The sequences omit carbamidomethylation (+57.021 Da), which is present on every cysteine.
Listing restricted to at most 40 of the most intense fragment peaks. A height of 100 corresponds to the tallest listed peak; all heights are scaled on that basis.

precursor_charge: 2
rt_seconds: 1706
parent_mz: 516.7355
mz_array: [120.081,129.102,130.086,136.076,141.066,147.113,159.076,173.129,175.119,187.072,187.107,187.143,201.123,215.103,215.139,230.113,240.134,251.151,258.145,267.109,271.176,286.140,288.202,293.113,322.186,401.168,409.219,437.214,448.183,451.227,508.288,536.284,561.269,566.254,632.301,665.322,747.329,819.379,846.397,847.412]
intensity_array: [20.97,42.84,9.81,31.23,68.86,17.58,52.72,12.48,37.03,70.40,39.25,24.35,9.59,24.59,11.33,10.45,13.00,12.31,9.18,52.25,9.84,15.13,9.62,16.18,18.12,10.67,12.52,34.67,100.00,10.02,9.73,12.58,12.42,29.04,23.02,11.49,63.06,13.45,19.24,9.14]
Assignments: y3 448.183 | y4 561.269 | y5 632.301 | y6 747.329 | y7 846.397 | b2 187.072 | b3 286.140 | b4 401.168 | y2-H2O 293.113 | a2 159.076 | a3 258.145 | DV-CO internal 187.107 | DV internal 215.103 | IH internal 251.151 | HE internal 267.109 | AIH internal 322.186 | DAIH internal 437.214 | AIHE internal 451.227 | immonium Y 136.076
Proposed sequence: ADVDAIHEY
Conf.: very high, 99%
PTMs: none | Elemental formula: C45H65N11O17 | Calculated mass: 1031.4560 Da | Explained intensity: 61% | Cleavages seen: 5 of 8 | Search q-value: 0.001 | From protein: Probable ATP-dependent RNA helicase DDX41 (DDX41, Q9UJV9) | Residues: 443-451 | Taxon: Homo sapiens | Precursor neutral mass: 1031.456 Da | Termini: one end was not made by the enzyme | Residues the ladder does not order: A1-D2, H7-Y9

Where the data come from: The biological source of the sample is Homo sapiens. Digest: trypsin. Spectra from Orbitrap Exploris 480, fragmentation method HCD.